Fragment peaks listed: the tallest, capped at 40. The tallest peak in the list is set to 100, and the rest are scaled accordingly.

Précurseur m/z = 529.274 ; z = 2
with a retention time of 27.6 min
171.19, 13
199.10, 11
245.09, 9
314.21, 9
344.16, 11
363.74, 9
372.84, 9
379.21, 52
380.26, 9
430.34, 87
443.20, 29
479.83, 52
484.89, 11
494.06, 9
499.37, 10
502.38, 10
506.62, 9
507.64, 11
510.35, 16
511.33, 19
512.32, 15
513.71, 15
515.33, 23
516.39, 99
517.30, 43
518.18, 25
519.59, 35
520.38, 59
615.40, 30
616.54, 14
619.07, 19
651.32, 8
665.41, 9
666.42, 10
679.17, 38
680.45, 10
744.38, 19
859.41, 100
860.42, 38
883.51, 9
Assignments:
m/z 379.21: y3
m/z 516.39: y4
m/z 615.40: y5
m/z 744.38: y6
m/z 372.84: y6(2+)
m/z 859.41: y7
m/z 430.34: y7(2+)
m/z 479.83: y8(2+)
m/z 199.10: b2
m/z 314.21: b3
m/z 443.20: b4
m/z 883.51: b8
m/z 171.19: a2
m/z 651.32: a6
m/z 520.38: p-H2O(2+)
m/z 380.26: y3 13C
m/z 517.30: y4 13C
m/z 616.54: y5 13C
m/z 860.42: y7 13C
Call: VVDEVHGFR
Probability: 0.99
Modified residues: none
Bond coverage: 7 of 8
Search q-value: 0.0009
Taxon: Mycobacterium tuberculosis

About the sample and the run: The analysed material came from Mycobacterium tuberculosis variant bovis BCG. The sample: strain: BCG; material: membrane vesicles; extract: SDS-PAGE in-gel tryptic digest. The digest was prepared with trypsin. Tandem mass spectra were obtained on LTQ Orbitrap Velos Pro. Fragment masses are of low resolution, good to about 0.5 m/z.